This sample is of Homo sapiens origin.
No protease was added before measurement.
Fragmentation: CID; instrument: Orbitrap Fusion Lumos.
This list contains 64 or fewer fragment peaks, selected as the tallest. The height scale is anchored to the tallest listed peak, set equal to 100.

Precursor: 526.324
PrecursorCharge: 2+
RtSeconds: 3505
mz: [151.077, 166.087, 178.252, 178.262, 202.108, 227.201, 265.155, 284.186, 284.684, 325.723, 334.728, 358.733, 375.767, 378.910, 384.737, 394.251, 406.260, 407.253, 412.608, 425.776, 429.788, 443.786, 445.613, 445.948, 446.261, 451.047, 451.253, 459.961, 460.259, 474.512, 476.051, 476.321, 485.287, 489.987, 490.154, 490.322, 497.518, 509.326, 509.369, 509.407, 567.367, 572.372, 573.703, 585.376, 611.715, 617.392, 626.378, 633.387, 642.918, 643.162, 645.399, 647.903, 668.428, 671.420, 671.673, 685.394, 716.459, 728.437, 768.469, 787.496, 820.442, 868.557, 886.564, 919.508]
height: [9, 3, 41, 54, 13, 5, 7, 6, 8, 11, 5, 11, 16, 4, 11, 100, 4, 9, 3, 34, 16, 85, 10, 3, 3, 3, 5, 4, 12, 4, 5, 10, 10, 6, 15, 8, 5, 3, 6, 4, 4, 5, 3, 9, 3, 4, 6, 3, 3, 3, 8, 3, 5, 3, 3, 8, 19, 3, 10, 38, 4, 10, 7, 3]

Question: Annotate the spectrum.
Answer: y1 at 166.087 | y2 at 265.155 | y6 at 645.399 | b3 at 407.253 | b5 at 617.392 | b6 at 716.459 | b6++ at 358.733 | b7 at 787.496 | b7++ at 394.251 | b8 at 886.564 | b8++ at 443.786 | b8-H2O at 868.557

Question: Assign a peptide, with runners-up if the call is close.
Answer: RHLPLVAVF (confidence 99%)

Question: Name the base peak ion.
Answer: Identity of m/z 394.251: b7++ - the first 7 residues (RHLPLVA), charge 2+.